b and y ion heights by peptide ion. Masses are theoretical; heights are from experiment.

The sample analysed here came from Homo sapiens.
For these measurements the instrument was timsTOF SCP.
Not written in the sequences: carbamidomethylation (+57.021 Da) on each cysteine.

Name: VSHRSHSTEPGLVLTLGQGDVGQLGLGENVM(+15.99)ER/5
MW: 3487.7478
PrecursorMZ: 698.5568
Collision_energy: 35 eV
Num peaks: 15
451.197 49 y3
510.743 54 y9++
550.265 32 y4
644.823 43 b12++
659.825 43 y12++
664.308 40 y5
694.357 100 b13++
704.359 32 b6
801.423 56 b15++
850.372 29 y7
892.438 33 b8
963.456 69 y8
1020.478 37 y9
1021.481 27 b9
1263.657 42 b25++

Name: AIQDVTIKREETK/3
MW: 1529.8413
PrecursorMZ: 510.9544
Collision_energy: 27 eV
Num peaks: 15
313.187 4 b3
428.214 18 b4
452.267 42 y7++
502.790 67 y8++
506.246 27 y4
552.325 53 y9++
609.838 57 y10++
642.351 50 b11++
662.347 24 y5
673.867 100 y11++
730.409 31 y12++
790.442 21 y6
903.526 12 y7
1004.573 19 y8
1103.642 30 y9

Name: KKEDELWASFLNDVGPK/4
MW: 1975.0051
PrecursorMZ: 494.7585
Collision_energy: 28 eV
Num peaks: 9
301.187 61 y3
400.255 96 y4
515.282 82 y5
544.275 93 b9++
629.325 95 y6
630.309 55 b5
743.393 88 b6
889.478 100 y8
1087.542 36 b9

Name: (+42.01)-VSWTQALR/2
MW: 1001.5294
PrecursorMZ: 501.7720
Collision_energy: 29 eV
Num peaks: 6
288.203 51 y2
359.240 19 y3
487.299 74 y4
588.346 70 y5
644.304 100 b5
861.458 44 y7

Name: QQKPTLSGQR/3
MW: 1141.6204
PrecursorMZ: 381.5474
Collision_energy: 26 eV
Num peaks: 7
280.661 35 y5++
360.199 81 y3
392.222 7 b7++
447.231 100 y4
560.315 3 y5
661.363 26 y6
758.416 17 y7

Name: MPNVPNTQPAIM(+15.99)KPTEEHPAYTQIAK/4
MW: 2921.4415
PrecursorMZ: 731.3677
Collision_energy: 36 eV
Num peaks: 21
218.150 46 y2
343.143 45 b3
362.205 30 y6++
442.212 63 b4
446.250 100 y8++
514.780 40 y9++
653.308 31 b6
742.873 60 y13++
754.355 31 b7
794.441 75 y7
806.920 40 y14++
880.438 35 y15++
882.414 37 b8
891.493 24 y8
936.980 54 y16++
947.956 40 b17++
972.498 73 y17++
1016.485 39 b18++
1021.025 24 y18++
1028.552 27 y9
1100.530 44 b20++

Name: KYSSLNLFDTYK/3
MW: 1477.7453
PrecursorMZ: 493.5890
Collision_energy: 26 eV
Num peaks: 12
310.176 39 y2
411.224 47 y3
466.230 88 b4
477.258 100 b8++
526.251 51 y4
579.314 56 b5
585.295 69 b10++
673.319 55 y5
693.357 41 b6
786.403 60 y6
806.441 36 b7
900.446 28 y7

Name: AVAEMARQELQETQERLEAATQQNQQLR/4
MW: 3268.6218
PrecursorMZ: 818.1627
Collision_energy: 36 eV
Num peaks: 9
288.203 85 y2
371.193 46 b4
429.219 75 b8++
502.233 62 b5
544.320 39 y4
658.363 50 y5
786.422 5 y6
793.386 61 b14++
1057.021 100 b18++

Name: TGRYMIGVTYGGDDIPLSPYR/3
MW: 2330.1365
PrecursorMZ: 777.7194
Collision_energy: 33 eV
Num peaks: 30
338.182 47 y2
366.706 60 y6++
423.248 63 y7++
435.235 69 y3
439.731 28 b8++
478.241 44 b4
490.255 66 b9++
522.267 100 y4
571.787 90 b10++
595.296 76 y11++
600.298 49 b11++
609.281 28 b5
635.351 12 y5
676.828 46 y12++
722.365 50 b6
732.404 69 y6
743.835 65 b14++
779.387 33 b7
800.377 50 b15++
845.488 24 y7
848.904 47 b16++
878.455 46 b8
948.962 55 b18++
960.515 37 y8
979.503 50 b9
1075.542 12 y9
1132.563 24 y10
1142.566 40 b10
1189.585 19 y11
1599.747 17 b15

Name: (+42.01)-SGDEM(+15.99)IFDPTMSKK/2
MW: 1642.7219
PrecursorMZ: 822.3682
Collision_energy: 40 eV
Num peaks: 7
431.141 84 b4
578.176 100 b5
691.260 36 b6
691.381 32 y6
953.476 34 y8
1066.560 31 y9
1514.687 34 y13

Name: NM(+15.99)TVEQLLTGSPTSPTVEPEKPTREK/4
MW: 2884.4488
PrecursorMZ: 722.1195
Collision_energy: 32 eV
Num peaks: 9
705.883 10 y12++
719.303 62 b6
749.399 84 y13++
758.452 82 y6
832.387 67 b7
848.449 77 y15++
891.965 100 y16++
920.476 84 y17++
971.000 62 y18++

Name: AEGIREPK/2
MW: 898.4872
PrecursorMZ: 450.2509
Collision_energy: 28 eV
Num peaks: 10
244.166 14 y2
258.108 19 b3
373.208 13 y3
527.294 17 b5
529.309 24 y4
642.393 15 y5
656.336 70 b6
699.415 100 y6
753.389 16 b7
828.457 17 y7